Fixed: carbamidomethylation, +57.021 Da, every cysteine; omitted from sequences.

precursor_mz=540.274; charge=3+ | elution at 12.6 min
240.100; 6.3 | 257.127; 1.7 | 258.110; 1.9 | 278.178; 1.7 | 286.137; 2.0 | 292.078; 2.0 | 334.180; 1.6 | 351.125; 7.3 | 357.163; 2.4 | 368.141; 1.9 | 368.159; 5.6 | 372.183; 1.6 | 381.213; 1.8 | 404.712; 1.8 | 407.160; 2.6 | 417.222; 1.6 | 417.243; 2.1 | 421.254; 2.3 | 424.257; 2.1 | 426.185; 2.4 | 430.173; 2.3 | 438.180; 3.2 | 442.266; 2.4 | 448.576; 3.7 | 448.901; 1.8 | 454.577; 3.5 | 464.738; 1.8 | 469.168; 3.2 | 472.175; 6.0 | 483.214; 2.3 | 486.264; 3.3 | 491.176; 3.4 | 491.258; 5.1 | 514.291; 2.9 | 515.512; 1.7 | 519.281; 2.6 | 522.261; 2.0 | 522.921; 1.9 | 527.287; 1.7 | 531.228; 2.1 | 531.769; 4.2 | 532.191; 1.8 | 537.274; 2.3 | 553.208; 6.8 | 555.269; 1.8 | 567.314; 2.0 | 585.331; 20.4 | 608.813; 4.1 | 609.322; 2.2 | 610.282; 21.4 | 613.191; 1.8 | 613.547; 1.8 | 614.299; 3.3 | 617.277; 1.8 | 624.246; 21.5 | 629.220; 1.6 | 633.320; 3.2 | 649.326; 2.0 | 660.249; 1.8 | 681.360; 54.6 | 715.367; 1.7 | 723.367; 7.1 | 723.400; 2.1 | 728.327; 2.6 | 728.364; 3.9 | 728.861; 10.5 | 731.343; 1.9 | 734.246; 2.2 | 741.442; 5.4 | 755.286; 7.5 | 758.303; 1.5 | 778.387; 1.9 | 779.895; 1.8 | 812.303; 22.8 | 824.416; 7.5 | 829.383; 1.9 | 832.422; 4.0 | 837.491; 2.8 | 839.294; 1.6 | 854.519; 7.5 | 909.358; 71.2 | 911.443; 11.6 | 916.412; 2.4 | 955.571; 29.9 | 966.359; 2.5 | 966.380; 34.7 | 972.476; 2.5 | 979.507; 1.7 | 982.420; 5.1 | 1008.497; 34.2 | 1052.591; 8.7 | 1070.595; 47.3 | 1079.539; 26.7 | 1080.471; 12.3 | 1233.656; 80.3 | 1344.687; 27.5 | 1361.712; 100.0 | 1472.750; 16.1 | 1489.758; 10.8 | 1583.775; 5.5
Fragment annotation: y3 at 417.243; y5 at 585.331; y6 at 741.442; y7 at 854.519; y8 at 955.571; y9 at 1070.595; y10 at 1233.656; y11 at 1361.712; y11(2+) at 681.360; y11(3+) at 454.577; y12 at 1489.758; b2 at 258.110; y5-H2O at 567.314; y7-NH3 at 837.491; y9-H2O at 1052.591; y9-NH3(2+) at 527.287; y10-NH3(2+) at 608.813; y11-NH3 at 1344.687; y12-NH3 at 1472.750; b2-H2O at 240.100; b3-H2O at 368.159; b4-H2O at 531.228; b11-H2O(2+) at 649.326; internal DTLR at 486.264
Likeliest peptide: EQQYDTLRPAIER (very high)
Modifications: none; Calculated monoisotopic mass: 1617.8111 Da; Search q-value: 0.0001; Taxon: Akkermansia muciniphila; Neutral mass: 1617.800 Da; Order taken from the database: P9-A10, I11-R13

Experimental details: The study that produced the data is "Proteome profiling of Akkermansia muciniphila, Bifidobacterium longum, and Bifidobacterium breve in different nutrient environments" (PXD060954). Species of origin: Akkermansia muciniphila ATCC BAA-835. The sample: strain: ATCC BAA-835; treatment: monoculture; medium: BHI base medium; material: cell pellet; time: 24 h. The peptides result from digestion with trypsin. Spectra from timsTOF Pro.